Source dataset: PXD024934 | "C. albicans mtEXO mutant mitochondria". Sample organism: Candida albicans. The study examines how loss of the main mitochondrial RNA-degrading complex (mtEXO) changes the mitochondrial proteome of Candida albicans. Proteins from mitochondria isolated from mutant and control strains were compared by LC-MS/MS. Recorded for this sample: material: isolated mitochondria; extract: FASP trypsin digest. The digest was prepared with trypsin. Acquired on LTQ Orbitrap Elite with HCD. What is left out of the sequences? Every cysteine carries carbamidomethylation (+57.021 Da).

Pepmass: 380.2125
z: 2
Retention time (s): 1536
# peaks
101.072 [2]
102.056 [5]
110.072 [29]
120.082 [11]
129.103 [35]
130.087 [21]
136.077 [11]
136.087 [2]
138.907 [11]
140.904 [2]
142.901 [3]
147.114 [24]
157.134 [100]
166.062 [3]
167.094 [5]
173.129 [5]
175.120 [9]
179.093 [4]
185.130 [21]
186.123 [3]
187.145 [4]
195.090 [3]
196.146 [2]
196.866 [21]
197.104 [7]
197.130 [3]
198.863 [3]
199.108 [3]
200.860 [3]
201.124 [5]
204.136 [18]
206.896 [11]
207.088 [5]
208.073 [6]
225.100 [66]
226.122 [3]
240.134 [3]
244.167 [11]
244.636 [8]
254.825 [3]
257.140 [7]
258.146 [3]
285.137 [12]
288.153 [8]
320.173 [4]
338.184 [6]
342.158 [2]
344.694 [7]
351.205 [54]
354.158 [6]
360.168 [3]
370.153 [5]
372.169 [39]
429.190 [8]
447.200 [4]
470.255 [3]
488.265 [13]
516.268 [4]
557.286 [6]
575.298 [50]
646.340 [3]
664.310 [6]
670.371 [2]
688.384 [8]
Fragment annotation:
147.114 → y(1)
204.136 → y(2)
351.205 → y(3)
488.265 → y(4)
244.636 → y(4)^2+
575.298 → y(5)
288.153 → y(5)^2+
688.384 → y(6)
344.694 → y(6)^2+
185.130 → b(2)
129.103 → y(1)-H2O
130.087 → y(1)-NH3
186.123 → y(2)-H2O
470.255 → y(4)-H2O
557.286 → y(5)-H2O
670.371 → y(6)-H2O
157.134 → a(2)
244.167 → a(3)
173.129 → internal LS-CO
197.104 → internal SH-CO
201.124 → internal LS
207.088 → internal SH-H2O
225.100 → internal SH
257.140 → internal HF-CO
285.137 → internal HF
320.173 → internal LSH-H2O
338.184 → internal LSH
342.158 → internal HFG
354.158 → internal SHF-H2O
372.169 → internal SHF
429.190 → internal SHFG
110.072 → imm H
120.082 → imm F
Best hit: ALSHFGK - 0.99
PTMs: none; Theoretical neutral mass: 758.4075 Da; Intensity explained: 80%; Cleavages seen: 6 of 6; Residues whose order the peaks leave open: none